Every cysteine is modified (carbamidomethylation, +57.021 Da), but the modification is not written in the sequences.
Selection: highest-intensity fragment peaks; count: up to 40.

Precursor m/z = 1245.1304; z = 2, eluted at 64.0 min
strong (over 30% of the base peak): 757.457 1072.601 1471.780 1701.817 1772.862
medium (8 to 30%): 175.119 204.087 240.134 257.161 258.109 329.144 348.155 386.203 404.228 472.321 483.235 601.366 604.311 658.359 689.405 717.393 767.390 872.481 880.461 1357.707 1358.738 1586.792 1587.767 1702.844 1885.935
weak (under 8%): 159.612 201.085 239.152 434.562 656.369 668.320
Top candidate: KQEAFLADDNLGDSLDGVEALIR (prob. 0.99)
Theoretical neutral mass: 2488.2445 Da | Error: +0.7 ppm | Explained intensity: 77% | Backbone bonds with an ion: 13 of 22 | Observed mass: 2488.246 Da | Peptide ends: one end was not made by the enzyme
Interpreted peaks: y7 = 757.457, y10 = 1072.601, y17 = 1772.862, y16 = 1701.817, y14 = 1471.780, y1 = 175.119, y15 = 1586.792, y18 = 1885.935, y4 = 472.321, b6 = 717.393, y8 = 872.481, b5 = 604.311, internal QEA = 329.144, internal QE = 258.109, b3 = 386.203, b2-NH3 = 240.134, b2 = 257.161, internal EAF = 348.155, y5 = 601.366, b2-H2O = 239.152, internal EA = 201.085

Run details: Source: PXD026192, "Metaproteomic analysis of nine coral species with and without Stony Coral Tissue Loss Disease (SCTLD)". The sample: organism: Dichocoenia stokesii; material: coral nubbin (tissue with skeleton). The digest was prepared with trypsin. Spectra were acquired on Orbitrap Fusion Lumos.